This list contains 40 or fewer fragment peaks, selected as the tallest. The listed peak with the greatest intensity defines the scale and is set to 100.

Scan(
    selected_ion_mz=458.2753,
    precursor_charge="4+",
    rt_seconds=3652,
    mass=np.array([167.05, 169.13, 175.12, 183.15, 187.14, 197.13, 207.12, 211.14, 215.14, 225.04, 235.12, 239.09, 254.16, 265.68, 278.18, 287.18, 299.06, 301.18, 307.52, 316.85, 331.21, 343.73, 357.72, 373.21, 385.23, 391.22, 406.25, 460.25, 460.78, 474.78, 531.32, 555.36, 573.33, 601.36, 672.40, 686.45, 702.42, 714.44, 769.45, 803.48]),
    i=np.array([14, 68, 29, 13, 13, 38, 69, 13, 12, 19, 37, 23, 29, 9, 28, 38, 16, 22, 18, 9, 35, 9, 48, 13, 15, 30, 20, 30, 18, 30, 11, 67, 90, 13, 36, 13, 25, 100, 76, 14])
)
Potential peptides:
* RPHPLLPHLPVLEGVR (99%)
Mods: none; Formula: C85H140N26O19; Theoretical neutral mass: 1829.0788 Da; Mass error: -3.7 ppm; Intensity explained: 72%; Cleavages seen: 12 of 15; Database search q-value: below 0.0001; Protein: Uncharacterized protein (NITMOv2_1240, A0A0K2G9N9); Organism: Nitrospira moscoviensis
What each peak is:
* 714.44 = b6
* 573.33 = y5
* 769.45 = y7
* 207.12 = int. PH-28
* 169.13 = int. PV-28
* 357.72 = b6^2
* 197.13 = int. PV
* 235.12 = int. PH
* 672.40 = y6
* 331.21 = y3
* 391.22 = b3
* 474.78 = b8^2
* 460.25 = y4
* 175.12 = y1
* 254.16 = b2
* 301.18 = b5^2
* 406.25 = b7^2
* 385.23 = y7^2
* 211.14 = int. PL
* 601.36 = b5
* 183.15 = int. PL-28
* 373.21 = b3-18
* 531.32 = b9^2
* 316.85 = b8^3

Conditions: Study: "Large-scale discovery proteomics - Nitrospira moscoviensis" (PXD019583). The origin of the sample is Nitrospira moscoviensis. The sample: run type: fraction series; strain: M-1; genome: NZ_CP011801.1; material: cells; medium: NOB mineral salts medium with nitrite; setting: membrane bioreactor, steady state; extract: soluble protein fraction, high pH reversed-phase fractionated; fraction: high pH fraction 8. Digestion of the proteins employed trypsin. Data were collected on Q Exactive.